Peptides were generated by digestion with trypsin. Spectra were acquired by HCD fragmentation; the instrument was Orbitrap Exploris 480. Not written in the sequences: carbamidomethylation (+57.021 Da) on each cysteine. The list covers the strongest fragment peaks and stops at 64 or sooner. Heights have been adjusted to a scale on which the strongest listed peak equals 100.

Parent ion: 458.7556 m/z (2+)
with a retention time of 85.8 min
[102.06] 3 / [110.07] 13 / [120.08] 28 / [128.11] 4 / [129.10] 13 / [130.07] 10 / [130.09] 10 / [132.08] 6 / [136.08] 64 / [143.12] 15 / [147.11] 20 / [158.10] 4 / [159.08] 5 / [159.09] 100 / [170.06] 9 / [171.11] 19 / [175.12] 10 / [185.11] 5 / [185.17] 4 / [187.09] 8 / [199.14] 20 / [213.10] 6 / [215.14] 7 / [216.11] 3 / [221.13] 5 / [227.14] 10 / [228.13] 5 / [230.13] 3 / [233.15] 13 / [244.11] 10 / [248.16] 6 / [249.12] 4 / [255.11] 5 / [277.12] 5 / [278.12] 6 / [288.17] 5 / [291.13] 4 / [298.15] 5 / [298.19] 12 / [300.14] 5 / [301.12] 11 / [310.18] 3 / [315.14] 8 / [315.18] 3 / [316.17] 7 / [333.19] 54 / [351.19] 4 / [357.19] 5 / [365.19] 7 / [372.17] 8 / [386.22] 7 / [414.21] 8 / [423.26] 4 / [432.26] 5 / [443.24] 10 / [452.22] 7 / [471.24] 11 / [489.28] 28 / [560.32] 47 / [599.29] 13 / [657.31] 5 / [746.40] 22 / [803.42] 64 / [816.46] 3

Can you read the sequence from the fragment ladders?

Precursor: m/z 458.7556; charge: 2+; neutral mass: 915.497 Da.

y series, C-terminal end first, starting from the mass of water plus a proton (19.018):
y1 147.11: +128.09 = K
y2 333.19: +186.08 = W
y3 432.26: +99.07 = V
y4 489.28: +57.02 = G
y5 560.32: +71.04 = A
y6 746.40: +186.08 = W
y7 803.42: +57.02 = G
Difference between MH+ and the last y ion: 113.08 = L/I

Here is the b series, read from the N-terminus and starting from a proton (1.007):
b2 171.11: +170.10 = tentatively A + V, or G + L/I, order unknown
b3 357.19: +186.08 = W

The matched sequence, LGWAGVWK, has a theoretical mass of 915.497 Da. Caveat: nothing in these steps tells L from I.

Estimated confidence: 0.99
Annotation: 159.09 is imm. W, 803.42 is y7, 333.19 is y2, 560.32 is y5, 489.28 is y4, 746.40 is y6, 147.11 is y1, 171.11 is b2, 143.12 is a2, 129.10 is y1-H2O, 244.11 is internal-GW, 130.09 is y1-NH3, 372.17 is internal-GWAG, 414.21 is internal-WAGV, 365.19 is y6-NH3++, 316.17 is y2-NH3, 432.26 is y3, 357.19 is b3, 228.13 is internal-AGV, 315.18 is y2-H2O, 216.11 is internal-GW-CO